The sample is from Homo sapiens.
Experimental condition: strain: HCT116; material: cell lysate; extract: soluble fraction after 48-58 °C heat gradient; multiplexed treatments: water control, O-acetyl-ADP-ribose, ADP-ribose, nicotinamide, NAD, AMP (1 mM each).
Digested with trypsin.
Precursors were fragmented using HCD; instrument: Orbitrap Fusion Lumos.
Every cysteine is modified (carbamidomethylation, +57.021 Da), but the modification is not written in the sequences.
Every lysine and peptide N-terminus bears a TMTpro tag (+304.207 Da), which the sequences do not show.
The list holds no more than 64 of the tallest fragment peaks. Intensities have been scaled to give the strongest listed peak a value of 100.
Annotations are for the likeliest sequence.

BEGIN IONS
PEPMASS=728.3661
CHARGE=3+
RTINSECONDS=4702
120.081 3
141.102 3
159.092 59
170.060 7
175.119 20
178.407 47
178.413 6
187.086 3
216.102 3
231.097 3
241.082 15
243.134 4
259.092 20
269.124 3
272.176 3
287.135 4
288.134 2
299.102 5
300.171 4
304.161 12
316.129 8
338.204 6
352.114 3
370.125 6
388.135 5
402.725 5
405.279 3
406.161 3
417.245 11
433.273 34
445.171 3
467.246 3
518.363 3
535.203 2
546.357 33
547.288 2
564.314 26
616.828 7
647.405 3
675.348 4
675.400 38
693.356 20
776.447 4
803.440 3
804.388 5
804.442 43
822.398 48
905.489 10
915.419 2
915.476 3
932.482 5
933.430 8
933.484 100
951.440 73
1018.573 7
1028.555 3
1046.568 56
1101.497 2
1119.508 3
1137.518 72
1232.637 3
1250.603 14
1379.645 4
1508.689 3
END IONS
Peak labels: 175.12 is y1+, 304.16 is y2+, 417.25 is y3+, 564.31 is y4+, 693.36 is y5+, 822.40 is y6+, 951.44 is y7+, 1137.52 is y8+, 1250.60 is y9+, 1379.65 is y10+, 1508.69 is y11+, 433.27 is b1+, 546.36 is b2+, 675.40 is b3+, 804.44 is b4+, 933.48 is b5+, 1046.57 is b6+, 1232.64 is b7+, 287.14 is y2-NH3+, 547.29 is y4-NH3+, 675.35 is y5-H2O+, 804.39 is y6-H2O+, 933.43 is y7-H2O+, 1119.51 is y8-H2O+, 915.48 is b5-H2O+, 1028.56 is b6-H2O+, 405.28 is a1+, 518.36 is a2+, 647.41 is a3+, 776.45 is a4+, 905.49 is a5+, 1018.57 is a6+, 231.10 is internal EE-CO, 241.08 is internal EE-H2O, 243.13 is internal IE, 259.09 is internal EE, 272.18 is internal LW-CO, 288.13 is internal WE-CO, 300.17 is internal LW, 316.13 is internal WE, 370.13 is internal EEE-H2O, 388.14 is internal EEE, 406.16 is internal EEF, 445.17 is internal WEE, 535.20 is internal EEEF, 120.08 is imm F, 159.09 is imm W
Assignment: QIEEELWEEEFIER
Match confidence: 0.99
Precursor error: +0.5 ppm
Share of listed intensity explained: 88%
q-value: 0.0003
From protein: Polyadenylate-binding protein-interacting protein 2 (PAIP2, Q9BPZ3)
Order not fixed by the main ion series: none